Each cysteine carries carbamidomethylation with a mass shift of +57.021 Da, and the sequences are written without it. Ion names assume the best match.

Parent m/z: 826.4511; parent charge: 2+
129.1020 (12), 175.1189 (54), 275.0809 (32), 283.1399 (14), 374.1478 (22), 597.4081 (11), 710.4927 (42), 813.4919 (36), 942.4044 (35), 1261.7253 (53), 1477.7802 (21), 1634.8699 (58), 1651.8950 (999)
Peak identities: y1 +R = 175.1189; y5 = 597.4081; y6 +I = 710.4927; b2 +NC = 275.0809; b3 +V = 374.1478; b8 = 942.4044; b13 = 1477.7802; y11-NH3 = 1261.7253; precursor = 1651.8950
Peptide matches:
1. NCVPAERDIPIVLR, 0.90
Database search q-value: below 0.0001; Source protein: Putative aldolase LsrF (lsrF, A0A060HEH8); Position in protein: 63-76; Organism: Nitrososphaera viennensis; Observed mass: 1650.888 Da

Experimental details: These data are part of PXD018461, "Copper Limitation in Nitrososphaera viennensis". The sample was taken from Nitrososphaera viennensis EN76. Recorded for this sample: strain: EN76; material: cells; treatment: copper limitation (TETA chelator); time: 13 days; extract: TRIzol protein extract. For digestion, trypsin was used. The instrument used was Q Exactive Plus. Peaks come from MaxQuant's processed lists, in which most multiply charged fragments are given as 1+.